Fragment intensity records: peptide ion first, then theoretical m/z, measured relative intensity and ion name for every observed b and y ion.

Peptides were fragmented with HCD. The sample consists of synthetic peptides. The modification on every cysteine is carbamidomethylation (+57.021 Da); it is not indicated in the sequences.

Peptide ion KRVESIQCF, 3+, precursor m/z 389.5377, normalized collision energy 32
166.086,"999" = y1;
326.117,"171" = y2;
357.219,"315" = b6++;
421.248,"208" = b7++;
513.314,"279" = b4;
600.346,"483" = b5;
713.430,"391" = b6;
841.489,"194" = b7

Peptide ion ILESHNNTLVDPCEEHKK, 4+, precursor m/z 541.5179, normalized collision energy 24
147.113,"14" = y1;
227.175,"200" = b2;
275.208,"6" = y2;
356.218,"14" = b3;
404.701,"15" = b7++;
412.267,"4" = y3;
455.225,"76" = b8++;
464.221,"453" = y7++;
511.767,"18" = b9++;
521.735,"45" = y8++;
561.301,"11" = b10++;
571.269,"120" = y9++;
574.274,"47" = y14+++;
603.285,"125" = y15+++;
618.815,"28" = b11++;
627.811,"88" = y10++;
646.299,"999" = y16+++;
678.335,"90" = y11++;
683.993,"702" = y17+++;
735.356,"11" = y12++;
792.378,"20" = y13++;
808.395,"5" = b7;
904.423,"6" = y15++;
909.442,"37" = b8;
927.435,"53" = y7;
1022.527,"5" = b9;
1042.462,"23" = y8;
1141.531,"7" = y9

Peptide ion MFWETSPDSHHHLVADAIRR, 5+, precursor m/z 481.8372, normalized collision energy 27
175.119,"57" = y1;
258.174,"123" = y4++;
279.116,"83" = b2;
351.206,"41" = y6++;
471.260,"312" = y12+++;
509.603,"156" = y13+++;
525.812,"110" = y9++;
541.954,"999" = y14+++;
570.964,"238" = y15+++;
594.238,"59" = b4;
594.341,"148" = y10++;
604.647,"107" = y16+++;
647.661,"132" = y17+++;
706.387,"56" = y12++;
763.900,"55" = y13++;
812.427,"104" = y14++

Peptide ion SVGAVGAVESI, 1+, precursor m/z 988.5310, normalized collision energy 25
132.102,"22" = y1;
187.108,"22" = b2;
219.134,"55" = y2;
244.129,"66" = b3;
315.166,"480" = b4;
348.177,"206" = y3;
414.235,"490" = b5;
447.245,"102" = y4;
471.256,"149" = b6;
518.282,"66" = y5;
542.293,"999" = b7;
575.304,"340" = y6;
641.362,"608" = b8;
674.372,"276" = y7;
745.409,"47" = y8;
770.404,"361" = b9;
802.430,"160" = y9;
857.436,"194" = b10;
901.499,"5" = y10

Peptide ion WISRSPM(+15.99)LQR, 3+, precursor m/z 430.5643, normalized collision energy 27
175.119,"48" = y1;
300.171,"21" = b2;
303.178,"21" = y2;
330.679,"16" = y5++;
374.195,"6" = y6++;
387.203,"5" = b3;
416.262,"145" = y3;
452.245,"33" = y7++;
495.761,"999" = y8++;
543.304,"46" = b4;
552.303,"963" = y9++;
558.287,"7" = b9++;
563.297,"20" = y4;
660.350,"19" = y5;
747.382,"20" = y6

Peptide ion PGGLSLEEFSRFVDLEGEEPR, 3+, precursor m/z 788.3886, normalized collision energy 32
155.081,"505" = b2;
175.119,"454" = y1;
212.103,"968" = b3;
272.172,"999" = y2;
325.187,"496" = b4;
401.214,"108" = y3;
412.219,"120" = b5;
525.303,"51" = b6;
587.278,"272" = y5;
660.833,"89" = b12++;
716.321,"132" = y6;
717.355,"97" = y12++;
783.388,"98" = b8;
790.889,"207" = y13++;
829.405,"416" = y7;
855.410,"220" = y14++;
919.931,"285" = y15++;
944.432,"148" = y8;
976.473,"200" = y16++;
1019.989,"434" = y17++;
1076.531,"137" = y18++;
1105.042,"113" = y19++

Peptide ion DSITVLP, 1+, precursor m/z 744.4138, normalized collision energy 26
116.071,"137" = y1;
229.155,"159" = y2;
316.150,"86" = b3;
328.223,"43" = y3;
417.198,"180" = b4;
516.266,"969" = b5;
629.350,"999" = b6